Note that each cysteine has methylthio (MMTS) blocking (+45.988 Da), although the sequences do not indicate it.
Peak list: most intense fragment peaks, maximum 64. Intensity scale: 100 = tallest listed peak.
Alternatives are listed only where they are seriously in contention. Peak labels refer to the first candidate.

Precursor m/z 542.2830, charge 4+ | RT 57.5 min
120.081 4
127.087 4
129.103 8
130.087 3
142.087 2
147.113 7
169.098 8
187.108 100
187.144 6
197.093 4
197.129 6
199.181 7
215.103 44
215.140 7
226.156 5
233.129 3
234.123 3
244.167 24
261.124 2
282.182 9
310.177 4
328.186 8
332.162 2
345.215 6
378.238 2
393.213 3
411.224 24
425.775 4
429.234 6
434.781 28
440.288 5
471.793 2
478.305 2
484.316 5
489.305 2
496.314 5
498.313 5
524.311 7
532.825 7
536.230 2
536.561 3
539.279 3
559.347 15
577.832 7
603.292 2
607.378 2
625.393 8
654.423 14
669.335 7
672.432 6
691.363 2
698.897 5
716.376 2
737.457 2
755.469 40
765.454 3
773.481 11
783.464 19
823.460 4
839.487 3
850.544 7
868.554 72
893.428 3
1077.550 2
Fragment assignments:
691.363  y5
893.428  y7
1077.550  y9
539.279  y9++
669.335  y11++
603.292  b5
716.376  b6
120.081  immonium F
Peptide: FLNNNLIPYALSDHIHER
Confidence: good
Mods: none | Chemical formula: C98H148N28O28 | Calculated monoisotopic mass: 2165.1018 Da | Mass error: +0.5 ppm | Share of listed intensity explained: 4% | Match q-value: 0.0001 | Source protein: Protein ARG5,6, mitochondrial (ARG5,6, Q01217) | Protein positions: 718-735 | Taxon: Saccharomyces cerevisiae | Precursor neutral mass: 2165.103 Da | Stretches of unproven order: F1-N5, P8-Y9, A10-L11, S12-D13, H14-R18

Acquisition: Sample source (organism): Saccharomyces cerevisiae. Percoll-gradient purified mitochondria from YPGlyA-grown cells, guanidine lysis, acetone precipitation, tryptic digestion; Evosep One with Orbitrap Exploris 480, DDA positive mode; searches include phosphoadenosine (HKSTY) and phosphorylation variable modifications. Conditions of this sample: material: mitochondria; method: Orbitrap Exploris 480, DDA positive mode. Digestion: trypsin.